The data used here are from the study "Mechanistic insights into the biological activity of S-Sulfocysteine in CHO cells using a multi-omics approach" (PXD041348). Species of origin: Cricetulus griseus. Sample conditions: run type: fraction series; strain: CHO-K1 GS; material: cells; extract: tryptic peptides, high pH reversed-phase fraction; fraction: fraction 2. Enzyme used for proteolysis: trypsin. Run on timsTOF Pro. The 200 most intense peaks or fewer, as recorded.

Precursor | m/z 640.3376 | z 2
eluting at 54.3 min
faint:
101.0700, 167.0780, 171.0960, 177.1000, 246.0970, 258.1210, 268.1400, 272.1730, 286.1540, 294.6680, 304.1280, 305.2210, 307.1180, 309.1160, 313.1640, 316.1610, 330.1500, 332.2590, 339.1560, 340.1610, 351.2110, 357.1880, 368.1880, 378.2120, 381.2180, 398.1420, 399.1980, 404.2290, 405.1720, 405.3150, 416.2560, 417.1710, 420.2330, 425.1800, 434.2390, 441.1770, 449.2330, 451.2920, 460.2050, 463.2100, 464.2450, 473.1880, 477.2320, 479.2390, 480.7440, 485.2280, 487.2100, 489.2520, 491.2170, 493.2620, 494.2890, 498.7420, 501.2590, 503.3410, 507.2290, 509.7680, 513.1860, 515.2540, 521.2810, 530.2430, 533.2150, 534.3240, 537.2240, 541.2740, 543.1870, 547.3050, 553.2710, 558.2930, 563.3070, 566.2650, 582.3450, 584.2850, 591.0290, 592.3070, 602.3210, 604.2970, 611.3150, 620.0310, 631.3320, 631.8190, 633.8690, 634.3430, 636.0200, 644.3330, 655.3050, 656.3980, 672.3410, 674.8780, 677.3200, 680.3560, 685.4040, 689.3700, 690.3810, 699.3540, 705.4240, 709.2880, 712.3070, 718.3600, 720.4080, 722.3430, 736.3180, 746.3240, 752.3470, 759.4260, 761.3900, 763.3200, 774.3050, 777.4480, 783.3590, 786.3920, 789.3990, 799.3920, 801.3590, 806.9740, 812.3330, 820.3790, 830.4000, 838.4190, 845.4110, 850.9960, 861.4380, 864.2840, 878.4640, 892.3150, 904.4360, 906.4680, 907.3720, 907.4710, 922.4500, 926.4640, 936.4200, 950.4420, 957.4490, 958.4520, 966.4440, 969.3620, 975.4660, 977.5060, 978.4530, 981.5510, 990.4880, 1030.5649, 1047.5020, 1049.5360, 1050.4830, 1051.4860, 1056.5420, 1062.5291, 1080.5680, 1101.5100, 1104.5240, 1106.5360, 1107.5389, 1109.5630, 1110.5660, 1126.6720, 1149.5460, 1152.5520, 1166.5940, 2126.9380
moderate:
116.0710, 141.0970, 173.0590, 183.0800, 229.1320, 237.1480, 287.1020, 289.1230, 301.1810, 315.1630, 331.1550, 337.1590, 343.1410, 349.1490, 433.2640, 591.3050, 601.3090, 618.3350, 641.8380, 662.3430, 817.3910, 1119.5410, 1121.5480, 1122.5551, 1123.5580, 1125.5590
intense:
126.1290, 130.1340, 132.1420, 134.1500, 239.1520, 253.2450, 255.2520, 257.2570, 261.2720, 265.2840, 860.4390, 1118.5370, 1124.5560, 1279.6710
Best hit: (tmtpro)-DGNAPFAQR
Assignment confidence: fairly confident, 90%
Close rivals: none in contention
Chemical formula: C49[13C]7H87N15[15N]2O17; Precursor error: -2.7 ppm; Bonds covered: 6 of 8; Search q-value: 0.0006; Protein match: Cytochrome c oxidase assembly factor 3 (LOC100761465, G3HLY8); Neutral mass: 1278.661 Da; Stretches of unproven order: G2-N3, Q8-R9
Assigned peaks: 101.0700 -> Imm-Q, 126.1290 -> reporter ion, 130.1340 -> reporter ion, 132.1420 -> reporter ion, 134.1500 -> reporter ion, 286.1540 -> y2-NH3+, 357.1880 -> y3-NH3+, 420.2330 -> b1+, 521.2810 -> y4+, 563.3070 -> a3+, 591.3050 -> b3+, 592.3070 -> b3+ iso1, 601.3090 -> y5-NH3+, 618.3350 -> y5+, 631.3320 -> parent-H2O++, 631.8190 -> parent-NH3++, 634.3430 -> a4+, 644.3330 -> b4-H2O+, 662.3430 -> b4+, 672.3410 -> y6-NH3+, 689.3700 -> y6+, 786.3920 -> y7-NH3+, 860.4390 -> y8+, 861.4380 -> y8+ iso1, 878.4640 -> a6+, 906.4680 -> b6+, 907.4710 -> b6+ iso1, 977.5060 -> b7+, 1279.6710 -> parent+